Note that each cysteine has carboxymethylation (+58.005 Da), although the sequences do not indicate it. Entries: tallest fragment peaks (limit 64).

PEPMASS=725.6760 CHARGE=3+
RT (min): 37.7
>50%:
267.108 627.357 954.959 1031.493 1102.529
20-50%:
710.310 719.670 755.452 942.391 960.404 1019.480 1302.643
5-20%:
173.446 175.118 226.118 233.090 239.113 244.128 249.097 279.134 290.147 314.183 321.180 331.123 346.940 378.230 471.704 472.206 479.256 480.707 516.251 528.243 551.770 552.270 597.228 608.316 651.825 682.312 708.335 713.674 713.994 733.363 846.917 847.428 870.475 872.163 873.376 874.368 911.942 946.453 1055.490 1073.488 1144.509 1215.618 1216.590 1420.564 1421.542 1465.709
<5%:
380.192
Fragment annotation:
- y1 +R, 175.118
- y5, 627.357
- y5++, 314.183
- y6 +K, 755.452
- y6++, 378.230
- y7 +D, 870.475
- y8 +C, 1031.493
- y8++, 516.251
- y9 +A, 1102.529
- y9++, 551.770
- y10 +I, 1215.618
- y10++, 608.316
- y11 +S, 1302.643
- y11++, 651.825
- y12 +Y, 1465.709
- y12++, 733.363
- y14++ +NL, 846.917
- y16++ +SE, 954.959
- y17++ +E, 1019.480
- b2 +HE, 267.108
- b5 +SEN, 597.228
- b6 +L, 710.310
- b7 +Y, 873.376
- b8 +S, 960.404
- b8++, 480.707
- b9 +I, 1073.488
- b12 +ACD, 1420.564
- y16-NH3++, 946.453
- b2-H2O, 249.097
- b4-H2O++, 233.090
- b8-H2O, 942.391
- b8-H2O++, 471.704
- b9-H2O, 1055.490
- b9-H2O++, 528.243
- a2, 239.113
- a6, 682.312
- parent-H2O+++, 719.670
- int. PQ, 226.118
- int. DK, 244.128
- int. SEN, 331.123
Peptide: HESENLYSIACDKPQQVR
Confidence: 99%
Close rivals: -
PTMs: only the fixed ones
Molecular formula: C91H143N27O33S
Calculated mass: 2174.0062 Da
Bond coverage: 13 of 17
Source protein: Collagen alpha-2(VI) chain (COL6A2, P12110)
Protein positions: 767-784
Measured neutral mass: 2174.006 Da

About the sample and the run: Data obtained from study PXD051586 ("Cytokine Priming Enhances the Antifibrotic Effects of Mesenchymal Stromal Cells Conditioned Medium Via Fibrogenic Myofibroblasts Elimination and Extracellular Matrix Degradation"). Organism: Homo sapiens. The sample: strain: adipose-derived mesenchymal stromal cells; material: conditioned medium; treatment: none (resting); extract: proteins retained on 3 kDa filter. The protease here was trypsin. Recorded on Orbitrap Fusion.